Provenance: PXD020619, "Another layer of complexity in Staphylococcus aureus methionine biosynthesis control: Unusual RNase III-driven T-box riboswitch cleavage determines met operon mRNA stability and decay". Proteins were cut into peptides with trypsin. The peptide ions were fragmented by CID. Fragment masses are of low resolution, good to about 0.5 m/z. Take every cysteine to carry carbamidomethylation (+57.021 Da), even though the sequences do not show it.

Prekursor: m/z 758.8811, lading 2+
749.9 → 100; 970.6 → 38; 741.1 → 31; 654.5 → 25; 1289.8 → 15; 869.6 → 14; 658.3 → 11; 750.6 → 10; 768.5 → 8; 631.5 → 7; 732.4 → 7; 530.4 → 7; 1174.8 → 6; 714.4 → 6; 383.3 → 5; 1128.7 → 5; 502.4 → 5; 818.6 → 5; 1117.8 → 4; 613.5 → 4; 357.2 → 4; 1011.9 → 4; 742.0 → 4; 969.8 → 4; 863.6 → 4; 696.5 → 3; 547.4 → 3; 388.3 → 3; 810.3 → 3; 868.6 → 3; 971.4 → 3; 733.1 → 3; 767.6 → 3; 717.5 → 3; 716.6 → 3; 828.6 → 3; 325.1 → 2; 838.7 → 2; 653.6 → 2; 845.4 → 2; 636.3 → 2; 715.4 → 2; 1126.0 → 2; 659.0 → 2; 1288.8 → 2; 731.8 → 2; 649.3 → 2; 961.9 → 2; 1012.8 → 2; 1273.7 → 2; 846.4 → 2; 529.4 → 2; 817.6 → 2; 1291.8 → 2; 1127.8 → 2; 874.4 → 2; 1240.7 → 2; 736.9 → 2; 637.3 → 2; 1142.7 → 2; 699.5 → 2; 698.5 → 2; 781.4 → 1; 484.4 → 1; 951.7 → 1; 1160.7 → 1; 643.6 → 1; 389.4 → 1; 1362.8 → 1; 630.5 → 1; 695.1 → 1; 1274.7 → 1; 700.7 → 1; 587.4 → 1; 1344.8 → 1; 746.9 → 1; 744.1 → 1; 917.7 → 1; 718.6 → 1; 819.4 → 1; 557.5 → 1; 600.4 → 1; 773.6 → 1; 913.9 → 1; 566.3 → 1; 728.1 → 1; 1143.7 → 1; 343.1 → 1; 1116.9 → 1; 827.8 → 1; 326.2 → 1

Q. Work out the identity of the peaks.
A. y3 +MAK[Label:13C(6)15N(2)] at 357.2; y6 +PSL at 654.5; y7 +N at 768.5; y8 +T at 869.6; y9 +T at 970.6; y10 +F at 1117.8; y11 +G at 1174.8; y12 +D at 1289.8; b5 at 547.4; b8 +TTN at 863.6; b3-H2O at 325.1; b4-NH3 at 383.3; b5-NH3 at 530.4; b6-NH3 at 631.5; b7-NH3 at 732.4; b8-H2O at 845.4; precursor-H2O++ at 749.9

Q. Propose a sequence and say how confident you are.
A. QVDGFTTNPSLMAK[Label:13C(6)15N(2)]
Posterior probability: 0.99